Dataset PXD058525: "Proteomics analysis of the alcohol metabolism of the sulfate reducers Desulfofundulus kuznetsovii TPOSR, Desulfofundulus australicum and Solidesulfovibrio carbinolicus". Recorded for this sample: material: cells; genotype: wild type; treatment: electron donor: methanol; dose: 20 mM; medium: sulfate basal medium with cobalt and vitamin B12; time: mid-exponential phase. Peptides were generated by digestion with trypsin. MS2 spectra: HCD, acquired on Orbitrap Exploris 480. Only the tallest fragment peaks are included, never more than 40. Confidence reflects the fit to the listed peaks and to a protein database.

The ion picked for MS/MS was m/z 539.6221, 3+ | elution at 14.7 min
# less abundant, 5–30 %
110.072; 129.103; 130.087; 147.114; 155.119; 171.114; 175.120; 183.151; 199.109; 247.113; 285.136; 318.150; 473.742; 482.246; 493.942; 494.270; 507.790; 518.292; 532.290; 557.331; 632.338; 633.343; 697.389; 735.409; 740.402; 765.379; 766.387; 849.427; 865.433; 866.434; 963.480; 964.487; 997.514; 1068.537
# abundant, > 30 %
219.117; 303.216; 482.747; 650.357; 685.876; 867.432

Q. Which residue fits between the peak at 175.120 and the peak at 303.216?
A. The difference is 128.096, which corresponds to lysine (K), residue mass 128.095.

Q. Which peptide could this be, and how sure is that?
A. M(+15.99)VAGEVPETLRDKR [near certain]

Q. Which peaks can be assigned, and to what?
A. 175.120 = y1, 219.117 = a2, 247.113 = b2, 303.216 = y2, 318.150 = b3, 507.790 = y8²⁺, 518.292 = parent-CH4SO³⁺, 557.331 = y9²⁺, 650.357 = y11²⁺, 685.876 = y12²⁺, 735.409 = y13²⁺, 765.379 = b8-CH4SO, 866.434 = b9-CH4SO

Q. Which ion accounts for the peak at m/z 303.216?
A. You are looking at y2 at m/z 303.216, which corresponds to the last 2 residues (KR), charge 1+.

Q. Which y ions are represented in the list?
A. y1, y2, y8, y9, y11, y12 and y13.

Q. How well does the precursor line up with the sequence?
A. Referenced to the computed m/z of 539.6190, the error is +5.7 ppm.